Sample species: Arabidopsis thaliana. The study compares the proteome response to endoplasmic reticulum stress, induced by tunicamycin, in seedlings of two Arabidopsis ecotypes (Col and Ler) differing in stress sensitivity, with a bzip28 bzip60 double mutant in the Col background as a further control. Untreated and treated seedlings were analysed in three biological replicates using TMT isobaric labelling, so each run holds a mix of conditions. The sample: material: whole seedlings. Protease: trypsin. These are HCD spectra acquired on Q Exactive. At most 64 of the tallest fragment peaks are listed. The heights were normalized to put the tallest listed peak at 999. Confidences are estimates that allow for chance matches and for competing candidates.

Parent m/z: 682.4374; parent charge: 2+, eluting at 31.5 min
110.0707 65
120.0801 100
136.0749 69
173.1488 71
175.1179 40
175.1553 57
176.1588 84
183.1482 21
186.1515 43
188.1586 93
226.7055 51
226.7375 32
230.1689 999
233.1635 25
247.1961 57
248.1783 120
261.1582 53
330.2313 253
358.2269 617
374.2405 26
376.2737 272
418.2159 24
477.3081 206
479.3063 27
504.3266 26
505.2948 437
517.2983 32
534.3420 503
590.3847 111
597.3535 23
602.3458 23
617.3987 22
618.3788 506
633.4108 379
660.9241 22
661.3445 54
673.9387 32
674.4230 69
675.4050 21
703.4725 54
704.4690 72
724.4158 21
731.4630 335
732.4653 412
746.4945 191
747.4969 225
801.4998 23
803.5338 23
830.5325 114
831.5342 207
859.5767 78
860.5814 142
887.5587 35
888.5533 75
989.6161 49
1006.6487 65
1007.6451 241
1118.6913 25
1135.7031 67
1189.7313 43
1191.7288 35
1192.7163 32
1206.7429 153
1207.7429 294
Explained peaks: y1+ +K[TMT6plex] (376.2737), y3+ +GT (534.3420), y4+ +V (633.4108), y5+ +I (746.4945), y6+ +L (859.5767), y7+ +F (1006.6487), b1+ +[TMT6plex]-Q (358.2269), b2+ +F (505.2948), b3+ +L (618.3788), b4+ +I (731.4630), b5+ +V (830.5325), b6+ +G (887.5587), y7-NH3+ (989.6161), a1+ (330.2313), a3+ (590.3847), a4+ (703.4725), internal FL-CO (233.1635), internal FL (261.1582), internal FLI (374.2405), imm(F) (120.0801), tag ion (230.1689)
Candidate: [TMT6plex]-QFLIVGTK[TMT6plex]
Conf.: 99%
Modifications: a TMT 6/10/11-plex tag on the N-terminus and a TMT 6/10/11-plex tag on K8
Chemical formula: C59[13C]8H112N12[15N]2O15
Precursor mass error: -2.8 ppm
Intensity explained: 60%
Backbone bonds with an ion: 7 of 7
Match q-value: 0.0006
Protein: Small ribosomal subunit protein uS2c (rps2, P56797)
Protein positions: 70-77
Measured neutral mass: 1362.860 Da
Order taken from the database: none